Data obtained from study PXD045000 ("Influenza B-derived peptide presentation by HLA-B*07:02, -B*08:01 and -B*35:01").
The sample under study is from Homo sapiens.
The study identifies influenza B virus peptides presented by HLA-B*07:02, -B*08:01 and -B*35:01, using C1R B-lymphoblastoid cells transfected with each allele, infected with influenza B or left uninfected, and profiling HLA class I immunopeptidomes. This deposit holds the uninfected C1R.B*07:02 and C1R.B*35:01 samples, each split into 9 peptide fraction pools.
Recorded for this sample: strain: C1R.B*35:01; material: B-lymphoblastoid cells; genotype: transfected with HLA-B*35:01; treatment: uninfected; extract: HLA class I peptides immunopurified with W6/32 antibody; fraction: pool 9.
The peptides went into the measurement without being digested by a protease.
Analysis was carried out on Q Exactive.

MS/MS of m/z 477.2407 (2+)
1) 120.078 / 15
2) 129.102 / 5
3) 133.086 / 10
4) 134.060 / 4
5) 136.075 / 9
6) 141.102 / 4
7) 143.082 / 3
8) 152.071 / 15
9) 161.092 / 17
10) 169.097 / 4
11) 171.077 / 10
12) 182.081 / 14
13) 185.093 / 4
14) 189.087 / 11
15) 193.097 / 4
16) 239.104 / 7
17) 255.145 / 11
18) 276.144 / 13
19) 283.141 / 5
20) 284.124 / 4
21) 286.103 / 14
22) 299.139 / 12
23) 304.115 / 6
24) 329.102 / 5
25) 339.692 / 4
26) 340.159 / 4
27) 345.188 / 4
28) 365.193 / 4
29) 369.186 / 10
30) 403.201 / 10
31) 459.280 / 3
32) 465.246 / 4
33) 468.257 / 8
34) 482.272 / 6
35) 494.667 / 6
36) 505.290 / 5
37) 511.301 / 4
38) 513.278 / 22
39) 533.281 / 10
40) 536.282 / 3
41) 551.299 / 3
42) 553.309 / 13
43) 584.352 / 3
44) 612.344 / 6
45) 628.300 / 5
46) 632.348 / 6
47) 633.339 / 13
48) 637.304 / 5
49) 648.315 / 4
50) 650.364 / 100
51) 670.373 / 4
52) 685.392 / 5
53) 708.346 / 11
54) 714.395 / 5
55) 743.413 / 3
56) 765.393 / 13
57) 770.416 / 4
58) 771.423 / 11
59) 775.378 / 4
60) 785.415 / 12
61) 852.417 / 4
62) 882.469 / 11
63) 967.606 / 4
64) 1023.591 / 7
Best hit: TSDPALNHV - 99%
Modifications: none
Elemental formula: C40H64N12O15
Monoisotopic mass: 952.4614 Da
Precursor mass error: +5.7 ppm
Bonds covered: 7 of 8
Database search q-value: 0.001
Protein match: Sterol regulatory element-binding protein 2 (SREBF2, Q12772)
Residues: 962-970
Species: Homo sapiens
Order taken from the database: H8-V9
Peak labels:
m/z 141.102: internal PA-CO
m/z 161.092: a2
m/z 169.097: internal PA
m/z 171.077: b2-H2O
m/z 189.087: b2
m/z 255.145: y2
m/z 284.124: internal DPA
m/z 286.103: b3-H2O
m/z 304.115: b3
m/z 365.193: internal LNH
m/z 369.186: y3
m/z 465.246: y4-NH3
m/z 482.272: y4
m/z 533.281: internal PALNH
m/z 536.282: y5-NH3
m/z 553.309: y5
m/z 633.339: y6-NH3
m/z 650.364: y6
m/z 765.393: y7
m/z 852.417: y8